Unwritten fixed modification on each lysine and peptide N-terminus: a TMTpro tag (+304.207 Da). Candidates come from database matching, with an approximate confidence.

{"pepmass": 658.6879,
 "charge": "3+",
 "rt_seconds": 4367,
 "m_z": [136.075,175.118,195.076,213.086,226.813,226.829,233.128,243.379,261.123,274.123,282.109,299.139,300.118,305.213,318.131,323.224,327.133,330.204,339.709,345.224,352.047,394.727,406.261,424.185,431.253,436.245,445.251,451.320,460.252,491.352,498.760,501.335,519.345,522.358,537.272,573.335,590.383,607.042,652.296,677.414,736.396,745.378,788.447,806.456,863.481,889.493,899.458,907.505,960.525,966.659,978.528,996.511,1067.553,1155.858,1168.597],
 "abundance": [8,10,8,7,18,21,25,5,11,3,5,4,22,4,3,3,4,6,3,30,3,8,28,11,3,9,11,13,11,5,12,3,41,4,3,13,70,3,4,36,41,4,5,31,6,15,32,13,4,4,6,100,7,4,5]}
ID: TIASETAPYYLDAVR
Confidence: 80%
Competing matches: TLASETAPYYLDAVR - 20%
These differ only by I and L, which have the same mass.
Neutral mass: 1973.042 Da
Labelled peaks (first sequence): 136.075 -> immonium Y, 175.118 -> y1, 233.128 -> PY-CO internal, 261.123 -> PY internal, 299.139 -> YY-CO internal, 300.118 -> SET-H2O internal, 305.213 -> tag ion, 318.131 -> SET internal, 327.133 -> YY internal, 345.224 -> y3, 406.261 -> b1, 424.185 -> PYY internal, 460.252 -> y4, 491.352 -> a2, 498.760 -> y8++, 501.335 -> b2-H2O, 519.345 -> b2, 537.272 -> PYYL internal, 573.335 -> y5, 590.383 -> b3, 652.296 -> PYYLD internal, 677.414 -> b4, 736.396 -> y6, 788.447 -> b5-H2O, 806.456 -> b5, 889.493 -> b6-H2O, 899.458 -> y7, 907.505 -> b6, 960.525 -> b7-H2O, 996.511 -> y8, 1067.553 -> y9, 1168.597 -> y10

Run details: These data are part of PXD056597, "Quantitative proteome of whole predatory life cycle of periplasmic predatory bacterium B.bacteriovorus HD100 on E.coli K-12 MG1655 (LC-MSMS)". Sample origin: Bdellovibrio bacteriovorus HD100. The sample was digested using trypsin. The instrument in this experiment was Orbitrap Fusion Lumos.